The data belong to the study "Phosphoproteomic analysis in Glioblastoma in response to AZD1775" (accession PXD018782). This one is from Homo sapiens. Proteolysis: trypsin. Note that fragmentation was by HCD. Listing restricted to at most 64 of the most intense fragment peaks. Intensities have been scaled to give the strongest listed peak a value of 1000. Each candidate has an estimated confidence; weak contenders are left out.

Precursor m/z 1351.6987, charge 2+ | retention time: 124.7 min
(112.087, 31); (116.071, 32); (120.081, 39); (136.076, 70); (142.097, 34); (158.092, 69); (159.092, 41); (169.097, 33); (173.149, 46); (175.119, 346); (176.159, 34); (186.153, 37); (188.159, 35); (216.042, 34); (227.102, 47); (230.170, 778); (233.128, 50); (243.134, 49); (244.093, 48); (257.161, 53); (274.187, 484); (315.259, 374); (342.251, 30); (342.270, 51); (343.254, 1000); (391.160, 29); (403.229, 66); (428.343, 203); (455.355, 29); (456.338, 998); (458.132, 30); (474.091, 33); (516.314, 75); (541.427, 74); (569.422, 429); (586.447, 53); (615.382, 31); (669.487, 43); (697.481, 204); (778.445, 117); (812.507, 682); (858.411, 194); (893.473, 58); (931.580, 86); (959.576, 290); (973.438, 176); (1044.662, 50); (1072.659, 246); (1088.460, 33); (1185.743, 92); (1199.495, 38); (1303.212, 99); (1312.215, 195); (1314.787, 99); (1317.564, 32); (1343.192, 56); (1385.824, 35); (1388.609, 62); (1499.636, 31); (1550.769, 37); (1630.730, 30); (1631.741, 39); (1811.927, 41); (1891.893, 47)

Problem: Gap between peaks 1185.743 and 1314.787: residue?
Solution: For a gap of 129.044, the match is glutamate (E), with residue mass 129.043.

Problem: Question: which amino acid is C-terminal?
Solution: R (arginine).

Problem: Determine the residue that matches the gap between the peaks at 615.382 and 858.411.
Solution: A gap of 243.029 fits tyrosine (Y) with phosphorylation, residue mass 243.030.

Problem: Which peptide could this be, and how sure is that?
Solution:
1. (tmt)-LIIQDFILEATQDDY(ph)VLEVR | 99%

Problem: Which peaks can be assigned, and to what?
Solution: 175.119 is y(1) +R, 274.187 is y(2) +V, 403.229 is y(3) +E, 516.314 is y(4) +L, 615.382 is y(5) +V, 858.411 is y(6) +Y(ph), 973.438 is y(7) +D, 1088.460 is y(8) +D, 1317.564 is y(10) +TQ, 1388.609 is y(11) +A, 1630.730 is y(13) +LE, 343.254 is b(1) +(tmt)-L, 456.338 is b(2) +I, 569.422 is b(3) +I, 697.481 is b(4) +Q, 812.507 is b(5) +D, 959.576 is b(6) +F, 1072.659 is b(7) +I, 1185.743 is b(8) +L, 1314.787 is b(9) +E, 1385.824 is b(10) +A, 158.092 is y(1)-NH3, 257.161 is y(2)-NH3, 1199.495 is y(9)-NH3, 1499.636 is y(12)-H2O, 315.259 is a(1), 428.343 is a(2), 541.427 is a(3), 669.487 is a(4), 931.580 is a(6), 1044.662 is a(7), 1343.192 is parent-NH3^2+, 243.134 is int LE, 244.093 is int QD, 391.160 is int QDF, 458.132 is int DY(ph)V, 474.091 is int DDY(ph), 112.087 is R-NH3 immonium, 120.081 is F immonium, 136.076 is Y immonium, 216.042 is Y(ph) immonium, 230.170 is whole tag, 1631.741 is y(13) 13C

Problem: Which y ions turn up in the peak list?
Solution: y1, y2, y3, y4, y5, y6, y7, y8, y10, y11 and y13.

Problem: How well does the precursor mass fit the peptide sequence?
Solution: The computed m/z is 1351.6982; the error is therefore +0.4 ppm.

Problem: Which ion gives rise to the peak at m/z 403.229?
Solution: At m/z 403.229 the ion is y(3), which denotes the last 3 residues (EVR), charge 1+.

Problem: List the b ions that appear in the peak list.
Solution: b1, b2, b3, b4, b5, b6, b7, b8, b9 and b10.